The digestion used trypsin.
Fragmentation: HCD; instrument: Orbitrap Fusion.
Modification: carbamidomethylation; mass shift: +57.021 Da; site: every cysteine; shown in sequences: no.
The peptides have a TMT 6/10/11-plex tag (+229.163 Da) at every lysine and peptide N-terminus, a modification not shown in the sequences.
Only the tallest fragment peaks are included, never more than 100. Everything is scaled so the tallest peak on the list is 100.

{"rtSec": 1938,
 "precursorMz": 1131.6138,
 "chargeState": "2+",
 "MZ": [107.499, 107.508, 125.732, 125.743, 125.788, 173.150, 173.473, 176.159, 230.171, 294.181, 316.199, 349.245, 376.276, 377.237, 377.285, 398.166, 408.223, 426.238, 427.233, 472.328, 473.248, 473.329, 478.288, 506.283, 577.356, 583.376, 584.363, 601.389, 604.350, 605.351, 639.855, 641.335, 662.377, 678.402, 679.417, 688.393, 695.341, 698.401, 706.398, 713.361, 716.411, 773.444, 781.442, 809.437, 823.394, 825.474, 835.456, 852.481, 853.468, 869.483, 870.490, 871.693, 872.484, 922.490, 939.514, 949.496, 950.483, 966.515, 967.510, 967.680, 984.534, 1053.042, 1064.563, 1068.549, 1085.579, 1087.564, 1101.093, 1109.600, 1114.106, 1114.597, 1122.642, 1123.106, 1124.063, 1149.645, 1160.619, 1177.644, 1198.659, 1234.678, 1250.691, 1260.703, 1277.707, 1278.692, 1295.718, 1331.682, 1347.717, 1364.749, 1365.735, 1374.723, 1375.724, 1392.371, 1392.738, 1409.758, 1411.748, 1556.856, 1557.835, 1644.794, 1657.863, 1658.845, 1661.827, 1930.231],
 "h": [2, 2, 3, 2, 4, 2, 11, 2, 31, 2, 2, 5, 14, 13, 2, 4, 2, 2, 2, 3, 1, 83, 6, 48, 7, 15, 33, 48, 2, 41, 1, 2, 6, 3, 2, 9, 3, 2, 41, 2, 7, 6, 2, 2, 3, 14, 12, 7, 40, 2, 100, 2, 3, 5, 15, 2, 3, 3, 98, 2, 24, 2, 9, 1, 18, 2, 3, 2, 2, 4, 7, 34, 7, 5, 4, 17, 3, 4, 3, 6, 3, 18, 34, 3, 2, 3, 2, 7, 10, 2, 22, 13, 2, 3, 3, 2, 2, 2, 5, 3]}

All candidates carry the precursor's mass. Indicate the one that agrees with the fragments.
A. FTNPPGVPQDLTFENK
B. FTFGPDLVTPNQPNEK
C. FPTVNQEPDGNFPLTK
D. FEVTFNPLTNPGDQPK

The peptide is FEVTFNPLTNPGDQPK (D). Matched b and y ions by option: 3 for A, 4 for B, 2 for C and 23 for D.

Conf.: high
Peak annotations: {"376.276": "y1+ +K", "473.329": "y2+ +P", "601.389": "y3+ +Q", "716.411": "y4+ +D", "773.444": "y5+ +G", "870.490": "y6+ +P", "984.534": "y7+ +N", "1085.579": "y8+ +T", "1198.659": "y9+ +L", "1295.718": "y10+ +P", "1409.758": "y11+ +N", "1657.863": "y13+ +TF", "377.237": "b1+ +F", "506.283": "b2+ +E", "605.351": "b3+ +V", "706.398": "b4+ +T", "853.468": "b5+ +F", "967.510": "b6+ +N", "1064.563": "b7+ +P", "1177.644": "b8+ +L", "1278.692": "b9+ +T", "1392.738": "b10+ +N", "1661.827": "b13+ +PGD", "583.376": "y3-H2O+", "584.363": "y3-NH3+", "698.401": "y4-H2O+", "852.481": "y6-H2O+", "966.515": "y7-H2O+", "1068.549": "y8-NH3+", "1277.707": "y10-H2O+", "639.855": "y10-NH3++", "688.393": "b4-H2O+", "835.456": "b5-H2O+", "949.496": "b6-H2O+", "950.483": "b6-NH3+", "1160.619": "b8-NH3+", "1374.723": "b10-H2O+", "1375.724": "b10-NH3+", "349.245": "a1+", "478.288": "a2+", "577.356": "a3+", "678.402": "a4+", "825.474": "a5+", "939.514": "a6+", "1149.645": "a8+", "1364.749": "a10+", "1123.106": "parent-NH3++", "398.166": "internal PGDQ", "426.238": "internal NPLT", "230.171": "intact tag"}